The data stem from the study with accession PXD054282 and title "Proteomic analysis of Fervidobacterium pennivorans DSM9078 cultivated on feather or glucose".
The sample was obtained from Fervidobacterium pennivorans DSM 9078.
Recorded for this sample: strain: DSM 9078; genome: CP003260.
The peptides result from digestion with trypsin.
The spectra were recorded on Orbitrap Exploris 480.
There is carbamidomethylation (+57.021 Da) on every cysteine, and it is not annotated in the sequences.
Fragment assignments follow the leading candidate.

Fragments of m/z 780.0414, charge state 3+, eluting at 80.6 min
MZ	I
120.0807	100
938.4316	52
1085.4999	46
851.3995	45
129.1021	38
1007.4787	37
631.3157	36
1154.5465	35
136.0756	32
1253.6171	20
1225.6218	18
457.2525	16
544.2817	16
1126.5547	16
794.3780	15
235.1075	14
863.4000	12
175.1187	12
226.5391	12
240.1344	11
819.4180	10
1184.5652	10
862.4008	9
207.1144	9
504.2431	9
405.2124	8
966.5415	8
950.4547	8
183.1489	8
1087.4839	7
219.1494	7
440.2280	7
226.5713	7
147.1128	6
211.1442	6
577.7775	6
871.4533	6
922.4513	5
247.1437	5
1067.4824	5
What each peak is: 175.1187 [y1 +R], 457.2525 [y4 +PNA], 544.2817 [y5 +S], 631.3157 [y6 +S], 794.3780 [y7 +Y], 851.3995 [y8 +G], 938.4316 [y9 +S], 1085.4999 [y10 +F], 1184.5652 [y11 +V], 819.4180 [b7], 950.4547 [b8 +M], 1007.4787 [b9 +G], 504.2431 [b9++], 1154.5465 [b10 +F], 577.7775 [b10++], 1253.6171 [b11 +V], 440.2280 [y4-NH3], 1067.4824 [y10-H2O], 1126.5547 [a10], 1225.6218 [a11], 183.1489 [int PI-CO], 207.1144 [int FS-CO], 211.1442 [int PI], 219.1494 [int FV-CO], 235.1075 [int FS], 247.1437 [int FV], 120.0807 [F immonium], 136.0756 [Y immonium]
Assignment: MRPITYGMGFVFSGYSSPNAR (prob. 0.99)
Elemental formula: C105H156N28O29S2
Calculated monoisotopic mass: 2337.1034 Da
Intensity explained: 82%
Backbone bonds with an ion: 12 of 20
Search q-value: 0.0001
Protein's organism: Fervidobacterium pennivorans
Precursor neutral mass: 2337.102 Da
Stretches of unproven order: M1-G7, P18-A20